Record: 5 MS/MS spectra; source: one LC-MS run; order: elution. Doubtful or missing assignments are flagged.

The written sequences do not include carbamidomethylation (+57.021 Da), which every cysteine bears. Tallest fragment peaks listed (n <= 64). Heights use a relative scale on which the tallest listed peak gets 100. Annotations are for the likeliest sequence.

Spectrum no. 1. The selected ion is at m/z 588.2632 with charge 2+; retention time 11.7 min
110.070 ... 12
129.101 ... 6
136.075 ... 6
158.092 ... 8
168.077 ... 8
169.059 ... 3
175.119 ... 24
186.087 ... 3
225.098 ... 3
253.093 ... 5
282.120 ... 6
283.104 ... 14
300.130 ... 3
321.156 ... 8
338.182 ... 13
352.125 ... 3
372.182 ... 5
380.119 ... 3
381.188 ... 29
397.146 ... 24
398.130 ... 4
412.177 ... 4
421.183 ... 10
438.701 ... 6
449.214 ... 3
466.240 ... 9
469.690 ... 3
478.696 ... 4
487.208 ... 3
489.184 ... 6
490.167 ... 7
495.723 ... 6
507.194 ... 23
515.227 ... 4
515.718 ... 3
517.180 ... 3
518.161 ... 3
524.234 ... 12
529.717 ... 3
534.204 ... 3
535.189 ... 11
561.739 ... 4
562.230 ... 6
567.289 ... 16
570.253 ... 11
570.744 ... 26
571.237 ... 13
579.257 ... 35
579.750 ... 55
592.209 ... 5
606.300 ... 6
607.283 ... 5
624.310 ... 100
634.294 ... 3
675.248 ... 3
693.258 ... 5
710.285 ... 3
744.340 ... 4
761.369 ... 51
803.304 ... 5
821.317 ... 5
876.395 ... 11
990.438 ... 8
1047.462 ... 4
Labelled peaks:
175.119  y1
338.182  y2
466.240  y3
567.289  y4
624.310  y5
761.369  y6
381.188  y6²⁺
876.395  y7
438.701  y7²⁺
990.438  y8
495.723  y8²⁺
1047.462  y9
524.234  y9²⁺
186.087  b2
300.130  b3
710.285  b7
321.156  y2-NH3
449.214  y3-NH3
606.300  y5-H2O
607.283  y5-NH3
744.340  y6-NH3
372.182  y6-H2O²⁺
487.208  y8-NH3²⁺
515.227  y9-H2O²⁺
515.718  y9-NH3²⁺
168.077  b2-H2O
169.059  b2-NH3
282.120  b3-H2O
283.104  b3-NH3
397.146  b4-H2O
398.130  b4-NH3
534.204  b5-H2O
535.189  b5-NH3
592.209  b6-NH3
693.258  b7-NH3
821.317  b8-NH3
158.092  a2
579.257  precursor-H2O²⁺
579.750  precursor-NH3²⁺
225.098  int. DH-CO
253.093  int. DH
110.070  immonium H
136.075  immonium Y
Likeliest peptide: QGNDHGTQYR
Confidence: very strong
Theoretical neutral mass: 1174.5115 Da | From protein: Mitochondrial peptide methionine sulfoxide reductase (MSRA, Q9UJ68) | Position in protein: 149-158 | Organism: Homo sapiens | Residues the ladder does not order: none

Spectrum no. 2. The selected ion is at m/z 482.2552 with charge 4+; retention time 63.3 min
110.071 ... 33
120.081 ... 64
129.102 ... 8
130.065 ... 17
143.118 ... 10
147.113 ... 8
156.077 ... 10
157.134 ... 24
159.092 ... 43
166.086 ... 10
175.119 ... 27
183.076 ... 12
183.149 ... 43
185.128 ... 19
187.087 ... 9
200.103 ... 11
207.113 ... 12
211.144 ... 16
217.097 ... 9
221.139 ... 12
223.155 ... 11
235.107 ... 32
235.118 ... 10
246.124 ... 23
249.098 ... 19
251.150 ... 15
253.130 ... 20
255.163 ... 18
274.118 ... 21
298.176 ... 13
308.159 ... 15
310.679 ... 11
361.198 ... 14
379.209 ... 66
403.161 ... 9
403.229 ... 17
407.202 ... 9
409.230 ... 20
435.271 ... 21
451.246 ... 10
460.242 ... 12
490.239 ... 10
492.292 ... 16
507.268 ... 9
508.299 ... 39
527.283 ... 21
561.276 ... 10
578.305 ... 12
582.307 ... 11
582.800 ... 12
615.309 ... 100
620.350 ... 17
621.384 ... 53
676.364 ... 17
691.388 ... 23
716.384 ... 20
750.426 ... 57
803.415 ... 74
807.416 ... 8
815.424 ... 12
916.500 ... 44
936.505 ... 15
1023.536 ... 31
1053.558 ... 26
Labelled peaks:
175.119  y1
435.271  y3
716.384  y6
803.415  y7
916.500  y8
1053.558  y9
527.283  y9²⁺
676.364  y12²⁺
451.246  y12³⁺
807.416  y14²⁺
185.128  b2
582.307  y10-H2O²⁺
582.800  y10-NH3²⁺
157.134  a2
379.209  int. LQH
492.292  int. LQHL
110.071  immonium H
120.081  immonium F
Likeliest peptide: IAQN(deam)FGLQHLSSGHFLR
Confidence: strong
Not ruled out: IAQ(deam)NFGLQHLSSGHFLR (very weak)
Theoretical neutral mass: 1924.9908 Da | From protein: Adenylate kinase 4, mitochondrial (AK4, P27144) | Position in protein: 25-41 | Organism: Homo sapiens | Residues the ladder does not order: I1-A2, N4-F5, G6-Q8, S12-H14, F15-L16

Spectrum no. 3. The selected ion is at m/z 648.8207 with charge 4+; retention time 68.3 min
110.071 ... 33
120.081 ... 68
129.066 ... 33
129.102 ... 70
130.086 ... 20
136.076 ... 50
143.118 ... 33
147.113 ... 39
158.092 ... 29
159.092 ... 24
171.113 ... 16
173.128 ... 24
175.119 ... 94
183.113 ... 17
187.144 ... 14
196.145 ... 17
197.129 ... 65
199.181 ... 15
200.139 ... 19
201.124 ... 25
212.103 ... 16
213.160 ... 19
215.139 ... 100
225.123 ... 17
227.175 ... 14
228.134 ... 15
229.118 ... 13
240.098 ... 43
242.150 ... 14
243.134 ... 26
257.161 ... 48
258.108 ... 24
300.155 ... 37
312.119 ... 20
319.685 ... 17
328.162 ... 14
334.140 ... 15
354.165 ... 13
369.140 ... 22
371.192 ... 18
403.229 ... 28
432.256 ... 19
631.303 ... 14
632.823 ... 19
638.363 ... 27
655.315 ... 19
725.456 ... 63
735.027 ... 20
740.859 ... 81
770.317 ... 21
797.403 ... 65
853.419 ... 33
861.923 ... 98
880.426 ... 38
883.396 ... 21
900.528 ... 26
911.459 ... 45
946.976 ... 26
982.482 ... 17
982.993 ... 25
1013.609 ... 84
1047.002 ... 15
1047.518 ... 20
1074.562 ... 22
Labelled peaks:
175.119  y1
403.229  y3
655.315  y5
328.162  y5²⁺
880.426  y7
632.823  y10²⁺
740.859  y12²⁺
797.403  y13²⁺
861.923  y14²⁺
911.459  y15²⁺
946.976  y16²⁺
243.134  b2
158.092  y1-NH3
225.123  b2-H2O
354.165  b3-H2O
215.139  a2
242.150  int. AAV
300.155  int. AVE
371.192  int. IEQ
110.071  immonium H
Likeliest peptide: EIEQEAAVELSQ(deam)LRDPQHDLDR
Confidence: very strong
Theoretical neutral mass: 2591.2463 Da | From protein: Cytochrome b-c1 complex subunit Rieske, mitochondrial (UQCRFS1, P47985) | Position in protein: 183-204 | Organism: Homo sapiens | Residues the ladder does not order: E1-I2, E3-A6, S11-Q12, L13-D15, P16-Q17, H18-D19, L20-D21

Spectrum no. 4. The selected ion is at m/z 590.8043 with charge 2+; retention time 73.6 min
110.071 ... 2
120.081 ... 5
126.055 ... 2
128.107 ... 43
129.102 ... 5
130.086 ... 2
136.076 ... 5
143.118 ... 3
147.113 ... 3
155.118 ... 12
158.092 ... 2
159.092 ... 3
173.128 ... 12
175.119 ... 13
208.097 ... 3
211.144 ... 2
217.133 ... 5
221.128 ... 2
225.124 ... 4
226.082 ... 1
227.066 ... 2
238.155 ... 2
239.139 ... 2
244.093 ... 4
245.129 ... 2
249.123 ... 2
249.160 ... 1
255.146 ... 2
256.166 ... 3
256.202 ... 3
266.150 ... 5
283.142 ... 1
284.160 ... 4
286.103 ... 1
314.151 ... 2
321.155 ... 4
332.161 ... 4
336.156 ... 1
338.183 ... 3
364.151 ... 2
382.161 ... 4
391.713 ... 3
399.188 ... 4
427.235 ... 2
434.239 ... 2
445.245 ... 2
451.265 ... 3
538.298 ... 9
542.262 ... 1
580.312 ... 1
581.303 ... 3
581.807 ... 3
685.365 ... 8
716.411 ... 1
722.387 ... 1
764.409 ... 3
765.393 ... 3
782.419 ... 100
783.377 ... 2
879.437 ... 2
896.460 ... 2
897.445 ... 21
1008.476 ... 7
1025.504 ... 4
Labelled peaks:
175.119  y1
338.183  y2
451.265  y3
538.298  y4
685.365  y5
782.419  y6
391.713  y6²⁺
897.445  y7
1025.504  y8
284.160  b2
399.188  b3
158.092  y1-NH3
321.155  y2-NH3
434.239  y3-NH3
764.409  y6-H2O
765.393  y6-NH3
879.437  y7-H2O
1008.476  y8-NH3
266.150  b2-H2O
382.161  b3-NH3
128.107  a1
256.166  a2
217.133  int. PF-CO
244.093  int. QD
245.129  int. PF
314.151  int. PFS-H2O
332.161  int. PFS
445.245  int. PFSL
120.081  immonium F
136.076  immonium Y
Likeliest peptide: (ac)-LQDPFSLYR
Confidence: very strong
Theoretical neutral mass: 1179.5924 Da | From protein: Succinate dehydrogenase [ubiquinone] iron-sulfur subunit, mitochondrial (SDHB, P21912) | Position in protein: 234-242 | Organism: Homo sapiens | Residues the ladder does not order: none

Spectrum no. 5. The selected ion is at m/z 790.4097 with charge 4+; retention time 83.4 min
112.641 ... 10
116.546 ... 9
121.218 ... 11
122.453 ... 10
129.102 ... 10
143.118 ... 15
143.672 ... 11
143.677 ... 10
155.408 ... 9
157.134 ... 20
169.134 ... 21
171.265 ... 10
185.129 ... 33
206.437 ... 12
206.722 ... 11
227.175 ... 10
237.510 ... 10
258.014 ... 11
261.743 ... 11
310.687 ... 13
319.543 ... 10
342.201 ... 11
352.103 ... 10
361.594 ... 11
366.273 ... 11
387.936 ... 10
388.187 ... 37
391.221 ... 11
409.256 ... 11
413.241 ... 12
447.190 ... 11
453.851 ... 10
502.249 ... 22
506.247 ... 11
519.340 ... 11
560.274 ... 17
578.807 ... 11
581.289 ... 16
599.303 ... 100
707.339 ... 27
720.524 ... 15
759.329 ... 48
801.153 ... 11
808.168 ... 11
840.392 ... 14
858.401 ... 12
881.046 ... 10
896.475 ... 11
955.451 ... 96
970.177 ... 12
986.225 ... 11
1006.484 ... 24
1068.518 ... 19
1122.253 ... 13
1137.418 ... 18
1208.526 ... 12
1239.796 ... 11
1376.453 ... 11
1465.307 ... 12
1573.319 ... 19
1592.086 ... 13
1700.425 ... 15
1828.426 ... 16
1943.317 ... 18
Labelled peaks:
502.249  y4
599.303  y5
759.329  y6
858.401  y7
955.451  y8
185.129  b2
413.241  b4
707.339  b6
1006.484  b9
129.102  y1-H2O
581.289  y5-H2O
840.392  y7-H2O
157.134  a2
342.201  int. LID
447.190  int. LGEM(ox)
Likeliest peptide: ALIDMYIEGIADLGEM(ox)ILLLPVCPPEEK
Confidence: moderate
Not ruled out: ALIDM(ox)YIEGIADLGEMILLLPVCPPEEK (very weak)
From protein: Glutathione S-transferase A1 (GSTA1, P08263) | Position in protein: 90-117 | Organism: Homo sapiens

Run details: This one is from Homo sapiens. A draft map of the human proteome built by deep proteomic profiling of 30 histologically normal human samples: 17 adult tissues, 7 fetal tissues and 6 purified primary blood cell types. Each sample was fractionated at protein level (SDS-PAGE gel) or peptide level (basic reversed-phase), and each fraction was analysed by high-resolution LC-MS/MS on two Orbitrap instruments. enzyme=trypsin. Ion dissociation was performed by HCD.